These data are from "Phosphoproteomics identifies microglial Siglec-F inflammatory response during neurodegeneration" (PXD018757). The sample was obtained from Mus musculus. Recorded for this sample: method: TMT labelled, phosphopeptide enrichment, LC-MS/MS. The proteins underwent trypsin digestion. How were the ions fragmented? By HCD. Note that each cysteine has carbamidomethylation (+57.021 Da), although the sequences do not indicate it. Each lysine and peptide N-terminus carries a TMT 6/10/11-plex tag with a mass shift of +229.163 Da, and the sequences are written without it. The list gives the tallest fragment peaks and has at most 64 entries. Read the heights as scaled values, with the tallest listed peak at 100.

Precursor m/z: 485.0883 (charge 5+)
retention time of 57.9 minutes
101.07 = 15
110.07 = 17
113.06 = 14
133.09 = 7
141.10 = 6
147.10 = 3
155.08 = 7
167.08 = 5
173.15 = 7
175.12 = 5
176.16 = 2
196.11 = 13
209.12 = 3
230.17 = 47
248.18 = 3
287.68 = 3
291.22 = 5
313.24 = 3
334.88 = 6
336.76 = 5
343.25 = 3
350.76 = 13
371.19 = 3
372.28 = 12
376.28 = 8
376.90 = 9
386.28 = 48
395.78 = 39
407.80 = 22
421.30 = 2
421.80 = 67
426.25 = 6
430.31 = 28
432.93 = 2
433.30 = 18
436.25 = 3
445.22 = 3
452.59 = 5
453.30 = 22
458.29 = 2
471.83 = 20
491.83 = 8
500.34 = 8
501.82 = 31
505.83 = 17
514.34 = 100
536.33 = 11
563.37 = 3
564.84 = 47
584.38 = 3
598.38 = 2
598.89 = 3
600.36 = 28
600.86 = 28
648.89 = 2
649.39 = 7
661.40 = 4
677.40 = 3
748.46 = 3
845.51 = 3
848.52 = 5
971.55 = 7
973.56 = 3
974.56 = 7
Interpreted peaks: 376.28 is y1 | 433.30 is y2 | 395.78 is y3 2+ | 453.30 is y4 2+ | 501.82 is y5 2+ | 334.88 is y5 3+ | 343.25 is b1 | 350.76 is b2 2+ | 386.28 is b3 2+ | 421.80 is b4 2+ | 514.34 is b6 2+ | 598.38 is b8 2+ | 536.33 is y6-H3PO4 2+ | 564.84 is y7-H3PO4 2+ | 600.36 is y8-H3PO4 2+ | 648.89 is y9-H3PO4 2+ | 677.40 is y10-H3PO4 2+ | 505.83 is b6-NH3 2+ | 661.40 is b10-H3PO4 2+ | 155.08 is int GP | 500.34 is int KAA | 101.07 is immonium Q | 230.17 is tag ion | 598.89 is b8 2+ isotope | 600.86 is y8-H3PO4 2+ isotope
Putative IDs:
1. LKAAQGPAGS[Phospho]PDKGK - 99%
Modifications: phosphorylation on S10 | Bonds covered: 11 of 14 | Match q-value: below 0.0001 | Source protein: SRC kinase signaling inhibitor 1 (Srcin1, Q9QWI6) | Species: Mus musculus | Observed mass: 2420.405 Da